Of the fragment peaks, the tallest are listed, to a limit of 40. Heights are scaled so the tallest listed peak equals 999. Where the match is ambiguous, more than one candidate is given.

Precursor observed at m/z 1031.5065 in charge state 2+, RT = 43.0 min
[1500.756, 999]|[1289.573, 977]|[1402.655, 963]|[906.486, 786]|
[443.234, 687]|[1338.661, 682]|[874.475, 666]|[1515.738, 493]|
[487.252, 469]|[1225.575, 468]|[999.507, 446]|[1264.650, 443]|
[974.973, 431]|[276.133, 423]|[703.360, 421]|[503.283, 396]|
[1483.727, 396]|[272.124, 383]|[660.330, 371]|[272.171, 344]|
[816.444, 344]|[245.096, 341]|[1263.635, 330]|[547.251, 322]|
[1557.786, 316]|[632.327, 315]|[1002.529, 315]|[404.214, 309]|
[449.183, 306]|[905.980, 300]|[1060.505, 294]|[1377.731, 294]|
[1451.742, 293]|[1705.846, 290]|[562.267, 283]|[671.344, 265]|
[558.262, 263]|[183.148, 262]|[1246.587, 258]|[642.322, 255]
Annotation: y2 = 272.17, y4 = 443.23, y5 = 558.26, y6 = 671.34, y9 = 1060.51, y11 = 1289.57, y12 = 1402.66, y13 = 1515.74, b3 = 272.12, b5 = 547.25, b6 = 660.33, y11-CH4SO = 1225.58, y12-CH4SO = 1338.66, y13-CH4SO = 1451.74, b6-H2O = 642.32
Top hit: EAAFQIINDELM(ox)LDGNPR - fairly confident
Theoretical neutral mass: 2060.9837 Da | Precursor error: +7.1 ppm | Share of listed intensity explained: 41% | Bonds covered: 9 of 17 | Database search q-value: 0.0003

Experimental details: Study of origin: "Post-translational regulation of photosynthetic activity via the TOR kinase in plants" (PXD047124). The sample material stems from Nicotiana benthamiana. Sample details: material: leaf; treatment: biotin labelling; extract: streptavidin enrichment of biotinylated proteins. Peptides were produced with trypsin as the protease. MS/MS on Q Exactive, fragmentation by HCD.